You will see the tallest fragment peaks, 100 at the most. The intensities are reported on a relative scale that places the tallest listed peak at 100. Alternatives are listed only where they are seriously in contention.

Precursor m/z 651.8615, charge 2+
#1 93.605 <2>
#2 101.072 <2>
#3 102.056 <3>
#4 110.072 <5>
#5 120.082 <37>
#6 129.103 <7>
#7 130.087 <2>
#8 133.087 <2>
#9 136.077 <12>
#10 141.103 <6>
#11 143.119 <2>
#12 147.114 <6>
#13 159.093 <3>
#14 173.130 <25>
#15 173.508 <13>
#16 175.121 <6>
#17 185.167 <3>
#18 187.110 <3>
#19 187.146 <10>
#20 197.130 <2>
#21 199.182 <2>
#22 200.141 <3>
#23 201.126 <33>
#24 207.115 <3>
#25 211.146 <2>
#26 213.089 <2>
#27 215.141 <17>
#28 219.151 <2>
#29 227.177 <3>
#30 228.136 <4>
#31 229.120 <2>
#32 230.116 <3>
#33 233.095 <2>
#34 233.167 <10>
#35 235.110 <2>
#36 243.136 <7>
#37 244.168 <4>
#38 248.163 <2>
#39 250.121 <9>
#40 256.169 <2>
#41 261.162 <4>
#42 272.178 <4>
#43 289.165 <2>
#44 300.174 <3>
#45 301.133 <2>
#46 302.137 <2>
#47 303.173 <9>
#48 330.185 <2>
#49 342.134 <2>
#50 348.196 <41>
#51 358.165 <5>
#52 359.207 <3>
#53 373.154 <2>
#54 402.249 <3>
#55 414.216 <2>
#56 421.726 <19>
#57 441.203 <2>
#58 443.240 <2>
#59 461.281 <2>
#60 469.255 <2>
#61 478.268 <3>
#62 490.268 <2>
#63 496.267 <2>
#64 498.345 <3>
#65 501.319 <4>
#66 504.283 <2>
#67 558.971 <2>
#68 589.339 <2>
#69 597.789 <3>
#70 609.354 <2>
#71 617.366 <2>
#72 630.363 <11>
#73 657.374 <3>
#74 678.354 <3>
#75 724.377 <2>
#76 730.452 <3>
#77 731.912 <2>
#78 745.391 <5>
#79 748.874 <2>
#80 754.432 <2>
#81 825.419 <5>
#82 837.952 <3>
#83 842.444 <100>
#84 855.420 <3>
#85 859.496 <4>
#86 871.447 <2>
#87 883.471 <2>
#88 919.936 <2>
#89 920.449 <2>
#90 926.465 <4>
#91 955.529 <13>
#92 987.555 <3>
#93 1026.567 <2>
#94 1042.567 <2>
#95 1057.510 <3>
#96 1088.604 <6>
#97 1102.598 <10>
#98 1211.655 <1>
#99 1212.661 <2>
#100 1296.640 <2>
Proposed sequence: SLFLPDEVINR
Certainty: very strong
Modified residues: none; Molecular formula: C59H95N15O18; Mass error: +8.1 ppm; Matched intensity: 59%; Backbone bonds with an ion: 9 of 10; From protein: Glutamate--cysteine ligase (GSH1, P32477); Protein positions: 183-193; Taxon: Saccharomyces cerevisiae
Peak assignments: 175.121 -> y1; 289.165 -> y2; 402.249 -> y3; 501.319 -> y4; 630.363 -> y5; 745.391 -> y6; 842.444 -> y7; 421.726 -> y7^2; 955.529 -> y8; 478.268 -> y8^2; 1102.598 -> y9; 201.126 -> b2; 348.196 -> b3; 461.281 -> b4; 825.419 -> y7-17; 330.185 -> b3-18; 883.471 -> b8-18; 173.130 -> a2; 200.141 -> internal-IN-28; 211.146 -> internal-LP; 213.089 -> internal-PD; 228.136 -> internal-IN; 229.120 -> internal-EV; 233.167 -> internal-LF-28; 261.162 -> internal-LF; 342.134 -> internal-PDE; 441.203 -> internal-PDEV; 102.056 -> imm. E; 120.082 -> imm. F

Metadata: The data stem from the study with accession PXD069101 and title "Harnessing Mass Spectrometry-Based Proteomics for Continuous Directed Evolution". The sample originates from Saccharomyces cerevisiae. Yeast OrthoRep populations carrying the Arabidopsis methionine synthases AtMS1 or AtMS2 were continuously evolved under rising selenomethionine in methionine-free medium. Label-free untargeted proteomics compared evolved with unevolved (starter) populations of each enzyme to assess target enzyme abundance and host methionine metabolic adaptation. Experimental condition: method: nano C18 LC, Orbitrap Fusion DDA, label-free. The proteins were cleaved with trypsin. The technique used to fragment the peptides was HCD.